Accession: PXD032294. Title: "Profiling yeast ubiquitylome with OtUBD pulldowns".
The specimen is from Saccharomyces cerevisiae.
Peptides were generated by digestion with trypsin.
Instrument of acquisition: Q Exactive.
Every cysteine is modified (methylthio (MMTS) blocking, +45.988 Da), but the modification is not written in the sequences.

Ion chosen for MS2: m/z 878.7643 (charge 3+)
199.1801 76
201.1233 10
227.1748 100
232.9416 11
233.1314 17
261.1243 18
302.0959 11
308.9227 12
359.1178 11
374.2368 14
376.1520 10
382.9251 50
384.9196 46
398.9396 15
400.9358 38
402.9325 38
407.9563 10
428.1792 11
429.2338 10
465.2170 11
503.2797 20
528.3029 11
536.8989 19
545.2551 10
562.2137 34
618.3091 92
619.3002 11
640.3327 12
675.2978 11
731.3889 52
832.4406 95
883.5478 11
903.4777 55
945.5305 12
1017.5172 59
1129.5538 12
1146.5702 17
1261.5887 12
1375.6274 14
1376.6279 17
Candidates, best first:
1) LLISDVSGVVEM(+15.99)NDENATIDENLK - high, 90%
Modifications: oxidation on M12
Mass error: -1.2 ppm
Cleavages seen: 11 of 23
Species: Saccharomyces cerevisiae
Measured neutral mass: 2633.271 Da
Residues the ladder does not order: I3-M12, N22-K24
Fragment ions: [(374.2368, "y3"), (503.2797, "y4"), (618.3091, "y5"), (731.3889, "y6"), (832.4406, "y7"), (903.4777, "y8"), (1017.5172, "y9"), (1146.5702, "y10"), (1261.5887, "y11"), (1375.6274, "y12"), (227.1748, "b2"), (199.1801, "a2"), (201.1233, "IS internal"), (359.1178, "NDE internal"), (376.1520, "VEM(+15.99) internal"), (429.2338, "LISD internal"), (1376.6279, "y12 13C")]